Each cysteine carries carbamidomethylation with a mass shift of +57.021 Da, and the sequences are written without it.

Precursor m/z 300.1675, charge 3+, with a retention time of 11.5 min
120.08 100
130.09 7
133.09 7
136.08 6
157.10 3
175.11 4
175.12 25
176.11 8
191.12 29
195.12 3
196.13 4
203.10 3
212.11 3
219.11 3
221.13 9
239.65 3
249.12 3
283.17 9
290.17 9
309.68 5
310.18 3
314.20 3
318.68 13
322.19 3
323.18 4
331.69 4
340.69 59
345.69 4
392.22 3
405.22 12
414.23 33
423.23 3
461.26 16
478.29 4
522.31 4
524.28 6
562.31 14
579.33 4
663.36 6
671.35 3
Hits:
1. AFTTFRR | 99%
Error: -1.6 ppm; Intensity explained: 77%; Bonds covered: 5 of 6; Species: Mus musculus; Observed mass: 897.481 Da; Order not fixed by the main ion series: F5-R6
Peak labels:
120.08: F immonium
340.69: y5^2
414.23: y6^2
191.12: a2
175.12: y1
461.26: y3-NH3
562.31: y4-NH3
405.22: y6-H2O^2
221.13: int(FT-CO)
290.17: y4^2
663.36: y5-NH3
331.69: y5-H2O^2
478.29: y3
175.11: int(TT-CO)
579.33: y4
249.12: int(FT)
203.10: int(TT)
314.20: y2-NH3
219.11: b2
239.65: y3^2

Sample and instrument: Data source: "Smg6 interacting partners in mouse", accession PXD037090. Taxonomy: Mus musculus. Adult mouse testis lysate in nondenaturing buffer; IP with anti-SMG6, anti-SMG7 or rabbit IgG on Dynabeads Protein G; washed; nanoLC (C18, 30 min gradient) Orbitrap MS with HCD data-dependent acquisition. Conditions of this sample: material: testis lysate; treatment: immunoprecipitation with anti-SMG7. Peptides were generated by digestion with trypsin. Acquired on LTQ Orbitrap Elite with HCD.